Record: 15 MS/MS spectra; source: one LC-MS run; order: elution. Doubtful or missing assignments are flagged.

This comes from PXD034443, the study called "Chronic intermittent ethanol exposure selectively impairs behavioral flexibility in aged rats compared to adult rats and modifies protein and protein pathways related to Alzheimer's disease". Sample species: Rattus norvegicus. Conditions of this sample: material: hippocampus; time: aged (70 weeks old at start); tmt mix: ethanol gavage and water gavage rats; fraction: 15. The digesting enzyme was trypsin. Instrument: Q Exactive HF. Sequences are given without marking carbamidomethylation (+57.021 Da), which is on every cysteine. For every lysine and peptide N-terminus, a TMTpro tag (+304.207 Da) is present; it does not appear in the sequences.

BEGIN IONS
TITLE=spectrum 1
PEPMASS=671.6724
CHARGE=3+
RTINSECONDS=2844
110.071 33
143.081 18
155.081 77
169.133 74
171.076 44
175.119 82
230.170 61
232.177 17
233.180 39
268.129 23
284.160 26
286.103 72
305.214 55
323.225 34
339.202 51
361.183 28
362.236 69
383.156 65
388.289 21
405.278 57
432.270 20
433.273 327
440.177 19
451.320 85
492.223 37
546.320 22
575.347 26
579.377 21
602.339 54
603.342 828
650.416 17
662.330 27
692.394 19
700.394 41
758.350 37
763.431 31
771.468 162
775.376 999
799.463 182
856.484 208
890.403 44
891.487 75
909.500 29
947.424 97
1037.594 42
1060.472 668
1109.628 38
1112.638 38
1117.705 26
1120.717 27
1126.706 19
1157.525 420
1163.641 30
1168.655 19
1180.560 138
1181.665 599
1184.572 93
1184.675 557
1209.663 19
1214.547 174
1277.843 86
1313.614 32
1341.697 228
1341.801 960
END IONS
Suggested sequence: GAP[Oxidation]GPVGPP[Oxidation]GDP[Oxidation]GLMGER, 0.90
Monoisotopic mass: 2011.9958 Da; Precursor mass error: -0.2 ppm
Ions assigned: internal P[Oxidation]G-CO = 143.081, internal GP = 155.081, internal P[Oxidation]G = 171.076, y1 = 175.119, internal P[Oxidation]GP = 268.129, internal P[Oxidation]GL = 284.160, internal P[Oxidation]GD = 286.103, intact tag = 305.214, y3 = 361.183, b1 = 362.236, internal PP[Oxidation]GD = 383.156, a2 = 405.278, b2 = 433.273, y4 = 492.223, b3 = 546.320, a4 = 575.347, b4 = 603.342, y6 = 662.330, b5 = 700.394, y7-NH3 = 758.350, a6 = 771.468, y7 = 775.376, b6 = 799.463, b7 = 856.484, y8 = 890.403, y9 = 947.424, y10 = 1060.472, y11 = 1157.525, y12 = 1214.547, y13 = 1313.614

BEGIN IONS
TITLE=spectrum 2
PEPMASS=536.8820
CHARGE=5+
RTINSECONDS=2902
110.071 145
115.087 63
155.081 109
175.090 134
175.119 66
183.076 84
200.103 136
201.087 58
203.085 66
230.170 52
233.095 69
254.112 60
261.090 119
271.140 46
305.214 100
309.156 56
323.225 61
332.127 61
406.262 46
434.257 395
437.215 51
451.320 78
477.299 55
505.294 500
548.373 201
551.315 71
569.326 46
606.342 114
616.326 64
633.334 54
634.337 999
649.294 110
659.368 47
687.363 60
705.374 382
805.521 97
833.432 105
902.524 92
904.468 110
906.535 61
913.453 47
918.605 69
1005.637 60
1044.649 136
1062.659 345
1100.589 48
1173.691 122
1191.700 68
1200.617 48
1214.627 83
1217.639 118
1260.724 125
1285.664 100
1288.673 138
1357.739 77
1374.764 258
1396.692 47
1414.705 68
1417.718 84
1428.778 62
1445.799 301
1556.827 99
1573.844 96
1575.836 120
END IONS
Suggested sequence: EAEAQAAMEANS[Dehydrated]EGSLTRPK, 0.70; alternatively EAEAQAAMEANSE[Dehydrated]GSLTRPK, 0.15
The fragments leave the site open.
Protein match: Complexin-1 (Cplx1, P63041); Location: 79-98
Ions assigned (best match): internal AM-CO = 175.090, internal AE-H2O = 183.076, internal AQ = 200.103, internal AE = 201.087, internal AM = 203.085, internal ME-CO = 233.095, internal ME = 261.090, internal AQA = 271.140, intact tag = 305.214, internal AME = 332.127, a1 = 406.262, b1 = 434.257, y1 = 451.320, a2 = 477.299, b2 = 505.294, y2 = 548.373, a3 = 606.342, b3-H2O = 616.326, b3 = 634.337, b4-H2O = 687.363, b4 = 705.374, y4 = 805.521, b5 = 833.432, b6 = 904.468, y5 = 918.605, y6 = 1005.637, y7-H2O = 1044.649, y7 = 1062.659, y8-H2O = 1173.691, y8 = 1191.700, y9 = 1260.724, y10-NH3 = 1357.739, y10 = 1374.764, y11-NH3 = 1428.778, y11 = 1445.799, y12-H2O = 1556.827

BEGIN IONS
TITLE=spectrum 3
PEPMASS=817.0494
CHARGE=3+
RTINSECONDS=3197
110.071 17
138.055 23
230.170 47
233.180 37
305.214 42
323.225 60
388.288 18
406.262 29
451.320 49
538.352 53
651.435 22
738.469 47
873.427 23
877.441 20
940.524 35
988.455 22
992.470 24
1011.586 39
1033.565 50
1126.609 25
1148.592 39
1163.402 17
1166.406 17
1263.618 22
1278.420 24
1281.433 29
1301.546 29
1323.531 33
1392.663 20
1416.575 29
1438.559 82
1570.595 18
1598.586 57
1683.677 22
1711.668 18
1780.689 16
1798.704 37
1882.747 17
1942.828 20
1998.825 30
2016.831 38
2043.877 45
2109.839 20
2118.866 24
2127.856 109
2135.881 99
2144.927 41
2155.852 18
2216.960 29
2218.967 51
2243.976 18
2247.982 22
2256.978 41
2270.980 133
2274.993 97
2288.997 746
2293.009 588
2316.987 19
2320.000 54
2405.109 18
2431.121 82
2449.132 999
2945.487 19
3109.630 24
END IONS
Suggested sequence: TTCSSSEEDDCISLSK, carrying a sodium ion in place of a proton (+21.982 Da) at an undetermined site, 0.40
Ions assigned: intact tag = 305.214, b1 = 406.262, y1 = 451.320, y2 = 538.352, y3 = 651.435, y4 = 738.469, y6 = 1011.586, y7 = 1148.592, y8 = 1263.618, b9 = 1301.546, y9 = 1392.663, b10 = 1438.559, a11 = 1570.595, b11 = 1598.586, a12 = 1683.677, b12 = 1711.668, b13-H2O = 1780.689, b13 = 1798.704, y14 = 1942.828, b15 = 1998.825, y15 = 2043.877, precursor = 2449.132

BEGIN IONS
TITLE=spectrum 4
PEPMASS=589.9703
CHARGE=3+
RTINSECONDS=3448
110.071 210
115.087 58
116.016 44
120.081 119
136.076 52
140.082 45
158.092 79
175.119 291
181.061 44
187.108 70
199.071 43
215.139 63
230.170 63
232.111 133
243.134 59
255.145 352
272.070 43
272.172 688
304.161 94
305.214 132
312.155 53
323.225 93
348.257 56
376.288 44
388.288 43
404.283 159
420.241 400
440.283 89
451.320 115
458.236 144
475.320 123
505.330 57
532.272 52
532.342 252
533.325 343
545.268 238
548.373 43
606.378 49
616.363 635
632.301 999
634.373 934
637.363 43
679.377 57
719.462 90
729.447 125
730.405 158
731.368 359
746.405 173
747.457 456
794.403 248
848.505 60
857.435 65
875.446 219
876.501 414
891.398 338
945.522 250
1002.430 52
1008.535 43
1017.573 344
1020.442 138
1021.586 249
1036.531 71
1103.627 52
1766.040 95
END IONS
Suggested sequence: DITLECVSSGEPR at M+1, 0.99
Monoisotopic mass: 1765.8841 Da
Ions assigned: y1-NH3 = 158.092, y1 = 175.119, internal VS = 187.108, internal IT = 215.139, internal LE = 243.134, y2-NH3 = 255.145, y2 = 272.172, intact tag = 305.214, b1 = 420.241, y4 = 458.236, a2 = 505.330, b2 = 533.325, y5 = 545.268, a3 = 606.378, b3-H2O = 616.363, y6 = 632.301, b3 = 634.373, a4 = 719.462, b4-H2O = 729.447, y7 = 731.368, b4 = 747.457, a5 = 848.505, b5 = 876.501, y8 = 891.398, y9-H2O = 1002.430, a6 = 1008.535, y9 = 1020.442, b6 = 1036.531

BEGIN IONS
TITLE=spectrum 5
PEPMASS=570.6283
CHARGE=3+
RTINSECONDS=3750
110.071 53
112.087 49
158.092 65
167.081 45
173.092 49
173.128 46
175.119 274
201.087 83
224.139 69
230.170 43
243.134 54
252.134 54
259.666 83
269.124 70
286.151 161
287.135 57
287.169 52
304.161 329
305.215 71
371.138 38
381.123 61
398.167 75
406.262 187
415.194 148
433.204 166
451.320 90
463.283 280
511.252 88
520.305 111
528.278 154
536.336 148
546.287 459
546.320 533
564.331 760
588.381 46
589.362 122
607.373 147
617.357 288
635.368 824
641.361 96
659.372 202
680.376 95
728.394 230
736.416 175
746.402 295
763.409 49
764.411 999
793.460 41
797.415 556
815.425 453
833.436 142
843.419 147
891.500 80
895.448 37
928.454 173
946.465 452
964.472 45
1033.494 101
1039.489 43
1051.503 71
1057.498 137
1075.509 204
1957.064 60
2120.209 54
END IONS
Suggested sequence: TGTAEMS[Dehydrated]SILEER, 0.50; alternatively TGTAEMSS[Dehydrated]ILEER, 0.40
The fragments leave the site open.
Ions assigned (best match): Imm-R-NH3 = 112.087, y1-NH3 = 158.092, internal TA = 173.092, y1 = 175.119, internal AE = 201.087, internal LE = 243.134, y2-H2O = 286.151, y2-NH3 = 287.135, y2 = 304.161, intact tag = 305.215, b1 = 406.262, y3-H2O = 415.194, y3 = 433.204, b2 = 463.283, y4-H2O = 528.278, a3 = 536.336, y4 = 546.287, b3-H2O = 546.320, b3 = 564.331, a4 = 607.373, b4-H2O = 617.357, b4 = 635.368, y5-H2O = 641.361, y5 = 659.372, y6-H2O = 728.394, a5 = 736.416, y6 = 746.402, b5 = 764.411, y7-H2O = 797.415, y7 = 815.425, b6 = 895.448, y8-H2O = 928.454, y8 = 946.465, b7 = 964.472, b8-H2O = 1033.494, b8 = 1051.503, y9-H2O = 1057.498, y9 = 1075.509

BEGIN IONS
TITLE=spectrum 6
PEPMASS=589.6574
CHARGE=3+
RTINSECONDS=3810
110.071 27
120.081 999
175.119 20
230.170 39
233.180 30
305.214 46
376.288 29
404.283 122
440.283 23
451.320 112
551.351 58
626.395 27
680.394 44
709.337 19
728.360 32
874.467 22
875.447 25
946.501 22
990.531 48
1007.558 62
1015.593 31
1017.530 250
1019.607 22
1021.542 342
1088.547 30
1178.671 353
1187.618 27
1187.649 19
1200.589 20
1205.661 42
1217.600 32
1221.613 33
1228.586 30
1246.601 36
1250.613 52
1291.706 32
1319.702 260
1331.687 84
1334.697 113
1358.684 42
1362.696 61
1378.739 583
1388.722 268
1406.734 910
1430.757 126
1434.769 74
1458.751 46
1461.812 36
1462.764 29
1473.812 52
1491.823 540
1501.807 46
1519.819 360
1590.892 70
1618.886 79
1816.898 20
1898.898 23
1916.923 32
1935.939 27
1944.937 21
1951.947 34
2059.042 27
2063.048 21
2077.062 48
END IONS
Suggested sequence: no peptide assigned

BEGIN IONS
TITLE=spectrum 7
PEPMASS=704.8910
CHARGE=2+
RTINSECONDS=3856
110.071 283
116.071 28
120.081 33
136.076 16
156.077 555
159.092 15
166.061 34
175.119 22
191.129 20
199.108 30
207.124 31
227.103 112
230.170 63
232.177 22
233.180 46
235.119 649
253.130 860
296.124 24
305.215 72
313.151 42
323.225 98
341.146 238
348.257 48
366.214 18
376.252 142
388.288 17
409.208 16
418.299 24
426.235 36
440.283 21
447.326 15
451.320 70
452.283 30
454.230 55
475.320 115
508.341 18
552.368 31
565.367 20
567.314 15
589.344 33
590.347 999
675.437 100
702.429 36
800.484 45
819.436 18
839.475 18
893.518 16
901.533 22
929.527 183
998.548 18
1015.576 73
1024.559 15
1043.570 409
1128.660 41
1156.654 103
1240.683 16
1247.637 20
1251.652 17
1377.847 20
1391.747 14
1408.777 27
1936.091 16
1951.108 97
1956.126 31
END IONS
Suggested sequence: AVDIPENIPH, 0.99
Monoisotopic mass: 1407.7683 Da; Precursor mass error: -0.6 ppm; Peptide ends: one end was not made by the enzyme
Ions assigned: Imm-H = 110.071, y1 = 156.077, internal PE-CO = 199.108, internal PE = 227.103, y2-H2O = 235.119, y2 = 253.130, intact tag = 305.215, internal PEN = 341.146, a1 = 348.257, y3 = 366.214, b1 = 376.252, a2 = 447.326, internal IPEN = 454.230, b2 = 475.320, b3 = 590.347, b5 = 800.484, y7 = 819.436, a6 = 901.533, b6 = 929.527, a7 = 1015.576, b7 = 1043.570, a8 = 1128.660, b8 = 1156.654, precursor = 1408.777

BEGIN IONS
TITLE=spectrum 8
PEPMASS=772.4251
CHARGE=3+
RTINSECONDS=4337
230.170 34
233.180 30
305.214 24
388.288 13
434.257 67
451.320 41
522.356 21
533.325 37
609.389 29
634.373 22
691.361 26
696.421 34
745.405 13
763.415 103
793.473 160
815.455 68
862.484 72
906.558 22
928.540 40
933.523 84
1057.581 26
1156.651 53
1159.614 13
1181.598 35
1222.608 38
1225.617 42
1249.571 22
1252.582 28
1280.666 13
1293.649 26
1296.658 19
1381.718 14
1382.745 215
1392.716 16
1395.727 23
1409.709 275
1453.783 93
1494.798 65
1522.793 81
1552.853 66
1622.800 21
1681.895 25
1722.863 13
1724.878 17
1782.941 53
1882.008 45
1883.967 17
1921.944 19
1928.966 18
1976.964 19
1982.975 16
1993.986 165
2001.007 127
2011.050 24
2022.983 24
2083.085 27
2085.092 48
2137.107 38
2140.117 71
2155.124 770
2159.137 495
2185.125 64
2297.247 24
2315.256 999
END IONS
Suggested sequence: EVTEVAPEVEIPSSAK with a sodium ion in place of a proton (+21.982 Da); the site is not settled, 0.90
Protein match: Microtubule-associated protein (Map2, A0A8I6GHK9); Location: 296-311
Ions assigned: intact tag = 305.214, b1 = 434.257, y1 = 451.320, y2 = 522.356, b2 = 533.325, y3 = 609.389, b3 = 634.373, y4 = 696.421, b4-H2O = 745.405, b4 = 763.415, y5 = 793.473, b5 = 862.484, y6 = 906.558, b6 = 933.523, b8 = 1181.598, b9 = 1280.666, a10 = 1381.718, y10 = 1382.745, b10 = 1409.709, y11 = 1453.783, a11 = 1494.798, b11 = 1522.793, y12 = 1552.853, y13 = 1681.895, y14 = 1782.941, y15 = 1882.008, precursor = 2315.256

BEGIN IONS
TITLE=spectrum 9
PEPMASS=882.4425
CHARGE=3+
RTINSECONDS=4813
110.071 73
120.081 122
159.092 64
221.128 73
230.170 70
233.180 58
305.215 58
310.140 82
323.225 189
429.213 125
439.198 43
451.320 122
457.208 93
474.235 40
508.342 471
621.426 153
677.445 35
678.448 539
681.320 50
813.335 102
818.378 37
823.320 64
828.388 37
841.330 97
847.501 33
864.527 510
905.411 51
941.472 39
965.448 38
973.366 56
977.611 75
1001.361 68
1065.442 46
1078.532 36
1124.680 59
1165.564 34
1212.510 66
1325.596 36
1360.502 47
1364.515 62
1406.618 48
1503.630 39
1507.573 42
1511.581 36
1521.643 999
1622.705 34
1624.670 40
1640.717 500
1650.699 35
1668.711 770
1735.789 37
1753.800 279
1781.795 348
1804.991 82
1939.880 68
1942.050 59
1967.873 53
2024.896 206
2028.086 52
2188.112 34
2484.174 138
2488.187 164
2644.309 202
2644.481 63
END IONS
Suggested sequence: Q[Ammonia-loss]PTFCSHCTDFIWGIGK, 0.65
Ions assigned: Imm-H = 110.071, Imm-F = 120.081, Imm-W = 159.092, intact tag = 305.215, y1 = 451.320, y2 = 508.342, y3 = 621.426, y4 = 678.448, y5-NH3 = 847.501, y5 = 864.527, y6 = 977.611, y7 = 1124.680, b9 = 1406.618, b10-H2O = 1503.630, b10 = 1521.643, a11 = 1640.717, b11-H2O = 1650.699, b11 = 1668.711, a12 = 1753.800, b12 = 1781.795, a13 = 1939.880, b13 = 1967.873, b14 = 2024.896

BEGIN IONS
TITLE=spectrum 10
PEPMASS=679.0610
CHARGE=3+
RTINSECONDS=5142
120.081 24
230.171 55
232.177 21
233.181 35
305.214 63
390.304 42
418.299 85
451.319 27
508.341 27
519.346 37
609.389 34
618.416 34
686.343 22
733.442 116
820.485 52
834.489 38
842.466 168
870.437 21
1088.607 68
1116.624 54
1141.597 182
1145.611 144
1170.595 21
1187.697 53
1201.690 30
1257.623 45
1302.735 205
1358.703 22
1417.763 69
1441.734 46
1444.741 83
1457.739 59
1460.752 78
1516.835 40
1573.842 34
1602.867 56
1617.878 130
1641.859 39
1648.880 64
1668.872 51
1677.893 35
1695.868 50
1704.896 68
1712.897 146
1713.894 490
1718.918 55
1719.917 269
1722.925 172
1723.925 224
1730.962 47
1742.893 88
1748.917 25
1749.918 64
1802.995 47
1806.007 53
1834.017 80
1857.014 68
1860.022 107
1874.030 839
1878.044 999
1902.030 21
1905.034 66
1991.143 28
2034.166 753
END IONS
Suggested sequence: no peptide assigned

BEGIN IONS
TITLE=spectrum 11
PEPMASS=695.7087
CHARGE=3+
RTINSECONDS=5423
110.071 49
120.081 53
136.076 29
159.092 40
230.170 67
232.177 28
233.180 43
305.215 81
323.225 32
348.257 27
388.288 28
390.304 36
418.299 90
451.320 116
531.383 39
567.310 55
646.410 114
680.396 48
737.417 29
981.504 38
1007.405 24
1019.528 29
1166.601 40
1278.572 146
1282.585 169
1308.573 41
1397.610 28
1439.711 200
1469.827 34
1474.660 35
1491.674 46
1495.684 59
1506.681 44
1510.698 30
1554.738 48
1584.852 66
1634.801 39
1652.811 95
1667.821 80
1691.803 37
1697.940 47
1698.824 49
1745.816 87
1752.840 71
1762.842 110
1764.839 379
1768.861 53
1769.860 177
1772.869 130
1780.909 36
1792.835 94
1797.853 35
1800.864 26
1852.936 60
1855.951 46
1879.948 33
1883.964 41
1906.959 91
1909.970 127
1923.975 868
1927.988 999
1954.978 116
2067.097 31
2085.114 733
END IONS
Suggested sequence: LLDSWFTSTQEK with a sodium ion in place of a proton (+21.982 Da) (unlocalised), 0.40
Ions assigned: Imm-F = 120.081, Imm-W = 159.092, intact tag = 305.215, a1 = 390.304, b1 = 418.299, y1 = 451.320, b2 = 531.383, b3 = 646.410, y6 = 1019.528, y7 = 1166.601, y9 = 1439.711, y10 = 1554.738, b11 = 1634.801, y11 = 1667.821, precursor = 2085.114

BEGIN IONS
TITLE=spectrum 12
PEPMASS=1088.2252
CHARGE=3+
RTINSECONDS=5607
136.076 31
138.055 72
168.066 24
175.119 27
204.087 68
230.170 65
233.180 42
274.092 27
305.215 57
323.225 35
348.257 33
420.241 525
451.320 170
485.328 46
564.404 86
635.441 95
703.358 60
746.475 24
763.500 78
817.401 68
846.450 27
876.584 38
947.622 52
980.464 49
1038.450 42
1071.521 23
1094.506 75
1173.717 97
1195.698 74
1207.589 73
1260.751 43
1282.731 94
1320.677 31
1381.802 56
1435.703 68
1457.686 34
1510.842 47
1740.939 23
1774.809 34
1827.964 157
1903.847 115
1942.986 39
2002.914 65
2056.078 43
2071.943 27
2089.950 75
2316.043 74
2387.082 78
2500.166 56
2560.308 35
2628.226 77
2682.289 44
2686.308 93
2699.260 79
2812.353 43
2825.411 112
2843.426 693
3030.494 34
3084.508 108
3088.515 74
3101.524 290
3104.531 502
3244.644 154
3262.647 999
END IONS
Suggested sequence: DPGENYNLLDSTEEVSPEALQALK with a sodium ion in place of a proton (+21.982 Da) (unlocalised), 0.90
Protein match: Arylsulfatase A (Arsa, F7FF93); Location: 434-457
Ions assigned: Imm-Y = 136.076, intact tag = 305.215, b1 = 420.241, y1 = 451.320, y2 = 564.404, y3 = 635.441, b4 = 703.358, y4-NH3 = 746.475, y4 = 763.500, b5 = 817.401, y5 = 876.584, y6 = 947.622, b6 = 980.464, b7 = 1094.506, y8 = 1173.717, b8 = 1207.589, y9 = 1260.751, b9 = 1320.677, b10 = 1435.703, y11 = 1510.842, y13 = 1740.939, y14 = 1827.964, b14 = 1903.847, y15 = 1942.986, b15 = 2002.914, y16 = 2056.078, b16-H2O = 2071.943, b16 = 2089.950, b18 = 2316.043, b19 = 2387.082, b20 = 2500.166, y20 = 2560.308, b21 = 2628.226, b22 = 2699.260, b23 = 2812.353, y23-H2O = 2825.411, y23 = 2843.426, precursor = 3262.647

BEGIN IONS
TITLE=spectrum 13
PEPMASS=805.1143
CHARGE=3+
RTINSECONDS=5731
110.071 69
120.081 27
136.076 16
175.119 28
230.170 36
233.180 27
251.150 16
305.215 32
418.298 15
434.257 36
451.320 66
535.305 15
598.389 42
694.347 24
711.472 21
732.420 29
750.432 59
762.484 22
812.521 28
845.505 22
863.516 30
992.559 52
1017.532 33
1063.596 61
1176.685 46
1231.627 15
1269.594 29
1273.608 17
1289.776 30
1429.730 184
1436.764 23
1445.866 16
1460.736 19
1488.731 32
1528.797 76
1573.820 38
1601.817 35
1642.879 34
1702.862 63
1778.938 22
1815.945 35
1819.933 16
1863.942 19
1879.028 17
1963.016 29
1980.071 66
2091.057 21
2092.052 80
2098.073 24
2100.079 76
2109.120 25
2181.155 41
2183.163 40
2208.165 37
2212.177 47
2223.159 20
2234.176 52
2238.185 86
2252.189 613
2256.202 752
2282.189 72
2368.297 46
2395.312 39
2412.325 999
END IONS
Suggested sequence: no reliable match

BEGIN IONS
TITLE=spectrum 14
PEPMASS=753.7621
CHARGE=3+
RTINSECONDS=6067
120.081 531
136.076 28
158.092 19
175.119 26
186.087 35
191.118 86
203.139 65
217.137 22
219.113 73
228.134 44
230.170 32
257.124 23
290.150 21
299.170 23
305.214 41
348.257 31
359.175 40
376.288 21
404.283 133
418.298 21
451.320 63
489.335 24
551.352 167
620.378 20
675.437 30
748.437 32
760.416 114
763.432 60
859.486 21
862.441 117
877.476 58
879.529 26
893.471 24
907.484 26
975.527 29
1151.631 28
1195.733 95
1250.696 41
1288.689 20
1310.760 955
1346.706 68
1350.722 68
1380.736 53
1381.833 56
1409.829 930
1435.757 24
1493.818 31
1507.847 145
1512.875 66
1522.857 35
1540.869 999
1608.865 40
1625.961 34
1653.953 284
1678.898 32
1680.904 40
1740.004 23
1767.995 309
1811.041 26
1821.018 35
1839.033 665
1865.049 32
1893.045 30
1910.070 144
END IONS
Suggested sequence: VFPDKDVMLNAAFAL, 0.99
Monoisotopic mass: 2258.2630 Da; Precursor mass error: +0.6 ppm; Protein match: Delta(3,5)-Delta(2,4)-dienoyl-CoA isomerase, mitochondrial (Ech1, Q62651); Location: 245-259; Peptide ends: one end was not made by the enzyme
Ions assigned: Imm-F = 120.081, internal NA-CO = 158.092, internal NA = 186.087, internal AF-CO = 191.118, y2 = 203.139, internal AF = 219.113, internal LN = 228.134, internal NAA = 257.124, internal AAF = 290.150, internal LNA = 299.170, intact tag = 305.214, internal MLN = 359.175, a1 = 376.288, b1 = 404.283, b2 = 551.352, internal PDKD = 760.416, b4 = 763.432, internal PDKDV = 859.486, b5 = 1195.733, b6 = 1310.760, a7 = 1381.833, b7 = 1409.829, a8 = 1512.875, b8-H2O = 1522.857, b8 = 1540.869, a9 = 1625.961, b9 = 1653.953, a10 = 1740.004, b10 = 1767.995, a11 = 1811.041, b11-H2O = 1821.018, b11 = 1839.033, b12-NH3 = 1893.045, b12 = 1910.070

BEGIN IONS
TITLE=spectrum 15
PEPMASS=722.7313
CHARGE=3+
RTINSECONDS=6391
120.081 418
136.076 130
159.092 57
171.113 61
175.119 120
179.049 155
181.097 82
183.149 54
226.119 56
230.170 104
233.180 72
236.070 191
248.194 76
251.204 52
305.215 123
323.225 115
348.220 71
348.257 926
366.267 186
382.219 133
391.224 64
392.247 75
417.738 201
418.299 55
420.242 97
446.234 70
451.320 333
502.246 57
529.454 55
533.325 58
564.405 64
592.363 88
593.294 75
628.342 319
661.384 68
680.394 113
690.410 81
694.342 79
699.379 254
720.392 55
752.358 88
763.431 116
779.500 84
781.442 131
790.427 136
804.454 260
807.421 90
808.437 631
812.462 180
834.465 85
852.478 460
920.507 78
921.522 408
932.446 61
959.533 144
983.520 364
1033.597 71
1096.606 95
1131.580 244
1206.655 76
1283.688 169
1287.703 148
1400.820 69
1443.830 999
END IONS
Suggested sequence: SSLSELLGDFLAPLENR at M+1, 0.99
Monoisotopic mass: 2164.1700 Da; Protein match: Cortactin-binding protein 2 (Cttnbp2, Q2IBD4); Location: 1192-1208
Ions assigned: Imm-F = 120.081, y1 = 175.119, intact tag = 305.215, b1 = 392.247, b3 = 592.363, y5 = 628.342, b4-H2O = 661.384, y6 = 699.379, b5-H2O = 790.427, b5 = 808.437, y7 = 812.462, b6 = 921.522, y8 = 959.533, y10 = 1131.580, b9 = 1206.655